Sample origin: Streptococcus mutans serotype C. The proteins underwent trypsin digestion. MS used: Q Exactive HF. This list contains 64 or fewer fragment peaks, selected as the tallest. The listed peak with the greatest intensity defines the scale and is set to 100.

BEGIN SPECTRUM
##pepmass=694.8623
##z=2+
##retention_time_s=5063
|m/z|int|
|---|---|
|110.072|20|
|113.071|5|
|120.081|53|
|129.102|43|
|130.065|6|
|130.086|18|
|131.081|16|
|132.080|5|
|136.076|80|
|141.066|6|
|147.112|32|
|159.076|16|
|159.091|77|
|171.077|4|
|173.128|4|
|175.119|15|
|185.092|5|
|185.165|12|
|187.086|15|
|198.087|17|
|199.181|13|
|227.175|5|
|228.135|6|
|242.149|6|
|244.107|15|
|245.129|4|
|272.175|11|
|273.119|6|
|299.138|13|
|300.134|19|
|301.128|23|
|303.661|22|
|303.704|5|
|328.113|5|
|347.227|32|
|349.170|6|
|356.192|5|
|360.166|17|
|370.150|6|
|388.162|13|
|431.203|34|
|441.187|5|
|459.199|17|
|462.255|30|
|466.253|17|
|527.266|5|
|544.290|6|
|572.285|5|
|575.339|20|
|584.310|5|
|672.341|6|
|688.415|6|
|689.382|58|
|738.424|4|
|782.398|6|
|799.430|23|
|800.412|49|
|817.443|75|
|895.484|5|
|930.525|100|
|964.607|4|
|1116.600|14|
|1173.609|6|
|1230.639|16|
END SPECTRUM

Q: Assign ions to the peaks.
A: y1 147.112, y3 347.227, y4 462.255, y5 575.339, y6 689.382, y7 817.443, y8 930.525, y9 1116.600, y10 1173.609, y11 1230.639, b2 159.076, b4 273.119, b5 459.199, b6 572.285, y1-H2O 129.102, y1-NH3 130.086, y7-H2O 799.430, y7-NH3 800.412, b2-H2O 141.066, b3-H2O 198.087, b5-H2O 441.187, a2 131.081, a5 431.203, a6 544.290, int NL 228.135, int LQ 242.149, int GW 244.107, int GGW 301.128, int LQN 356.192, int SGGW 388.162, immonium W 159.091

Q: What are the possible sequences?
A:
  ASGGWLQNLN(+0.98)SLK | 99%

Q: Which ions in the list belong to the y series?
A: y1, y3, y4, y5, y6, y7, y8, y9, y10 and y11.